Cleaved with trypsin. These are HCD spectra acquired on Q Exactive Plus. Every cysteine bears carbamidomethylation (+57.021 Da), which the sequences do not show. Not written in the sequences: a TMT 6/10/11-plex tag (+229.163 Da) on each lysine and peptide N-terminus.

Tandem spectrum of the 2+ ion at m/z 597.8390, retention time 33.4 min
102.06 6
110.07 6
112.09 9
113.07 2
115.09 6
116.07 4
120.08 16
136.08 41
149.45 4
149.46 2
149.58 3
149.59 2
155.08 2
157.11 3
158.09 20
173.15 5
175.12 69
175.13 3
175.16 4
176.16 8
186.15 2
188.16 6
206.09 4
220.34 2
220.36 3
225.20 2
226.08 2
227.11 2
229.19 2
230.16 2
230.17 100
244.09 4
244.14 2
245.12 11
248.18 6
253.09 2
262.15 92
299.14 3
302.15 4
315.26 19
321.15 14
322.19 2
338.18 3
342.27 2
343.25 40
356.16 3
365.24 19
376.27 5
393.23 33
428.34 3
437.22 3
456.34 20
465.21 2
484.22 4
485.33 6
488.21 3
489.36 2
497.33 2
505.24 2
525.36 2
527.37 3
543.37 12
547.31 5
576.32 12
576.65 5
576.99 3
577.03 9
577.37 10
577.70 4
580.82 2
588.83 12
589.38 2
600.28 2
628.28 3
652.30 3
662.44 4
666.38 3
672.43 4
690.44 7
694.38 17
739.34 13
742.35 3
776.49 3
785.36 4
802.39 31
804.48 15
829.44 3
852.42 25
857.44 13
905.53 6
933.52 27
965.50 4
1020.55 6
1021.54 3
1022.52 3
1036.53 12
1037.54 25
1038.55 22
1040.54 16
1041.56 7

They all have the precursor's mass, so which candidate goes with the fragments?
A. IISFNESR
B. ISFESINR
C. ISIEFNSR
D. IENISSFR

Answer: A
The b and y ions that match come to 13 for A, 4 for B, 8 for C and 5 for D.

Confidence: 0.99
Annotation:
immonium E	102.06
immonium R-NH3	112.09
immonium F	120.08
y1-H2O	157.11
y1-NH3	158.09
y1	175.12
internal-NE-H2O	226.08
cleaved tag	230.17
internal-NE	244.09
y2-H2O	244.14
y2-NH3	245.12
y2	262.15
a1	315.26
b1	343.25
a2	428.34
b2	456.34
y4-NH3	488.21
y4	505.24
b3-H2O	525.36
b3	543.37
parent-H2O 2+	588.83
y5	652.30
a4	662.44
b4-H2O	672.43
b4	690.44
y6	739.34
a5	776.49
b5	804.48
y7	852.42
a6	905.53
b6	933.52
b7	1020.55
Likely also present: YPGFYYR [z=2] - y2 338.18, b3 547.31, b4 694.38, y6 802.39, b5 857.44